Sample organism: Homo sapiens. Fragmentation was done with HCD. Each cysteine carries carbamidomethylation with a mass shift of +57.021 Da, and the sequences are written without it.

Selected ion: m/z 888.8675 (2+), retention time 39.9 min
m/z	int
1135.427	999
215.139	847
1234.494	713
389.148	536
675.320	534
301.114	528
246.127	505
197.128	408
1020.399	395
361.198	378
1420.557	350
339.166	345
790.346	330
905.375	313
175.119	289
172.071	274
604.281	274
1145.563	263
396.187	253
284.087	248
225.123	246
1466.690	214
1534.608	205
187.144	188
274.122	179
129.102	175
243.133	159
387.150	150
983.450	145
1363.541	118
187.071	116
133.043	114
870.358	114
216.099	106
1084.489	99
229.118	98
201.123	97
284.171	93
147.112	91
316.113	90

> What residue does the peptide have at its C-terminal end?
Arginine, written R.

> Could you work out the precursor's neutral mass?
Taking the proton mass 1.00728 off the m/z and then multiplying by 2 gives 1775.720 Da.

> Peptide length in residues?
Peptide length = 16 residues.

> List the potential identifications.
EINGEVDDDDAGGEWR, 99%

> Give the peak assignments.
172.071 [int NG], 175.119 [y1], 187.071 [int GE], 201.123 [int EV-28], 215.139 [a2], 225.123 [b2-18], 229.118 [int EV], 243.133 [b2], 301.114 [int NGE], 339.166 [b3-18], 361.198 [y2], 396.187 [b4-18], 604.281 [y5], 675.320 [y6], 790.346 [y7], 905.375 [y8], 1020.399 [y9], 1135.427 [y10], 1234.494 [y11], 1363.541 [y12], 1420.557 [y13], 1534.608 [y14]